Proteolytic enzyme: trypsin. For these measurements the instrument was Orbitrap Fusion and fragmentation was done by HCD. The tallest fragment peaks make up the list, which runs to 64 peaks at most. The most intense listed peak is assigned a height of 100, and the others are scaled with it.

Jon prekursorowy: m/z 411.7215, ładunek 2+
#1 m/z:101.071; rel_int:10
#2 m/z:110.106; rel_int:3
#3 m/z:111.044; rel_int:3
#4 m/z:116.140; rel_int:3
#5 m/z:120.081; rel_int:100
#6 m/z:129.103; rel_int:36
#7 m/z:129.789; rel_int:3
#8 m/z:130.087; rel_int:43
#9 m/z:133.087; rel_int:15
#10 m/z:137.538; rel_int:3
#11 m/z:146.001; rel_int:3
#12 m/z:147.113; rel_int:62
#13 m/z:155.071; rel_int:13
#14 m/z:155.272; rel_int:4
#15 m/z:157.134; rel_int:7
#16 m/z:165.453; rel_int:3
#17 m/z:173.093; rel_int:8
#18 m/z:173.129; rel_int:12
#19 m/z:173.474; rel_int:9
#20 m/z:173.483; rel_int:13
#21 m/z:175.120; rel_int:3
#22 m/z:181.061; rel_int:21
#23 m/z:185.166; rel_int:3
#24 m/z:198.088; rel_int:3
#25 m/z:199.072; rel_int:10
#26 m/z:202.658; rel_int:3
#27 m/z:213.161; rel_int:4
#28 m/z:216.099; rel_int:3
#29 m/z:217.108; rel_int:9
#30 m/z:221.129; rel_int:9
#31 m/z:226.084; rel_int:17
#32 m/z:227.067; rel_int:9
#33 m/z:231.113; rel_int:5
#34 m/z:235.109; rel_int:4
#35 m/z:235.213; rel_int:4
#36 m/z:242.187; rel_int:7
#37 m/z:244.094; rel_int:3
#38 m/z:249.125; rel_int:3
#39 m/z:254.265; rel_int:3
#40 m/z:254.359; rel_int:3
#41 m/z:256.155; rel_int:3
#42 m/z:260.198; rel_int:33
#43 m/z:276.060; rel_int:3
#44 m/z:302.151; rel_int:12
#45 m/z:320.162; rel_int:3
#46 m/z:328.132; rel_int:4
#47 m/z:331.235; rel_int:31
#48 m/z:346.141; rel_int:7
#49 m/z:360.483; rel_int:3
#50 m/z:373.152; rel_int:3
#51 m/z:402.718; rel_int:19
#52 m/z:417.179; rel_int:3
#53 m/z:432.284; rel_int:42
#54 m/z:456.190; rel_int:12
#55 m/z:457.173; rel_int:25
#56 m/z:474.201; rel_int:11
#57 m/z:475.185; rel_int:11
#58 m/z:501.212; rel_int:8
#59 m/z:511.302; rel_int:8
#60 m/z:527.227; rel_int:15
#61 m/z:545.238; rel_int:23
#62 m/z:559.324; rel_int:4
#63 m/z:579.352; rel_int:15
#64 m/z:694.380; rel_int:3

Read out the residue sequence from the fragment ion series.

Neutral precursor mass: 821.428 Da, from m/z 411.7215 at charge 2+.

y ladder (C-terminus first), start = water + proton (19.018):
y1 147.113: +128.095 = K
y2 260.198: +113.085 = L/I
y3 331.235: +71.037 = A
y4 432.284: +101.049 = T
y5 579.352: +147.068 = F
y6 694.380: +115.028 = D
What remains between the final y ion and the whole peptide (MH+)? 128.06 = Q

The matched peptide is QDFTALK, calculated mass 821.428 Da. Note that the steps do not separate L from I.

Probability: 99%
Fragment matches: y1+ at 147.11, y2+ at 260.20, y3+ at 331.24, y4+ at 432.28, y5+ at 579.35, y6+ at 694.38, b2+ at 244.09, y1-H2O+ at 129.10, y1-NH3+ at 130.09, y2-H2O+ at 242.19, b2-H2O+ at 226.08, b2-NH3+ at 227.07, b3-H2O+ at 373.15, b4-H2O+ at 474.20, b4-NH3+ at 475.19, b5-H2O+ at 545.24, a1+ at 101.07, a2+ at 216.10, precursor-H2O++ at 402.72, int(TA) at 173.09, int(FT-CO) at 221.13, int(FT-H2O) at 231.11, int(FT) at 249.13, int(FTA-H2O) at 302.15, int(FTA) at 320.16, imm. F at 120.08